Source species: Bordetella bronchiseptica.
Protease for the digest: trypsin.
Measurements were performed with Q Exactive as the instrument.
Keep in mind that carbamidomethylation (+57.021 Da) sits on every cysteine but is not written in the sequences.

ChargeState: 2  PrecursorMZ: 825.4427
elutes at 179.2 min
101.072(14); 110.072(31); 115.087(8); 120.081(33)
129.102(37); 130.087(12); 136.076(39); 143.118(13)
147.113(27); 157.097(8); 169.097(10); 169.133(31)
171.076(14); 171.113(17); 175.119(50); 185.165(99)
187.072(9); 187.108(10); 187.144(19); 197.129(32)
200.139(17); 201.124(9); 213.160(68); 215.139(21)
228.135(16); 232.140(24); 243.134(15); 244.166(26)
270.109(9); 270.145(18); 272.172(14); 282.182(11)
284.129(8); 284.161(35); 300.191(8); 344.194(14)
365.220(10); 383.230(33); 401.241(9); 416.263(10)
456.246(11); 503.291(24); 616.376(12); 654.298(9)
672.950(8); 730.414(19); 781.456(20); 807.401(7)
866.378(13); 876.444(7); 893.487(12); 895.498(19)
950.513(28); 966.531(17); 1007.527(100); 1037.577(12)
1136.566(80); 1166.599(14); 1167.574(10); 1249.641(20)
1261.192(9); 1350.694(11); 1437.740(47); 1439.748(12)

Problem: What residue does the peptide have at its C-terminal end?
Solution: Arginine, i.e. R.

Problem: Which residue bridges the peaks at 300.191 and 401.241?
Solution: The interval measures 101.050 and matches threonine (T), residue mass 101.048.

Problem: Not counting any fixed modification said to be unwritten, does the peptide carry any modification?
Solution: No reportable modification.

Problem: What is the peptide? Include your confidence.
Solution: IVSTLEGGYNLSALGR
Confidence: 99%

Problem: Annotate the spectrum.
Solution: [(136.076, "immonium Y"), (143.118, "LG-CO internal"), (169.097, "VS-H2O internal"), (171.113, "LG internal"), (175.119, "y1"), (185.165, "a2"), (187.072, "EG internal"), (187.108, "VS internal"), (187.144, "TL-CO internal"), (197.129, "TL-H2O internal"), (200.139, "NL-CO internal"), (201.124, "LS internal"), (213.160, "b2"), (215.139, "TL internal"), (228.135, "NL internal"), (232.140, "y2"), (243.134, "LE internal"), (282.182, "b3-H2O"), (300.191, "b3"), (383.230, "b4-H2O"), (401.241, "b4"), (416.263, "y4"), (503.291, "y5"), (616.376, "y6"), (730.414, "y7"), (876.444, "y8-NH3"), (893.487, "y8"), (950.513, "y9"), (1007.527, "y10"), (1136.566, "y11"), (1249.641, "y12"), (1350.694, "y13"), (1437.740, "y14")]

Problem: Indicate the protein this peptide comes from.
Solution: Histone deacetylase family protein (L490_3313, A0ABR4RB88), residues 343 to 358.

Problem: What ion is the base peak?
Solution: At m/z 1007.527: y10, corresponding to the last 10 residues (GGYNLSALGR), charge 1+.

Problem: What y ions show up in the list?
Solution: y1, y2, y4, y5, y6, y7, y8, y9, y10, y11, y12, y13 and y14.

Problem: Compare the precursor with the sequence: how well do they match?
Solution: With a calculated m/z of 825.4465, the error comes to -4.6 ppm.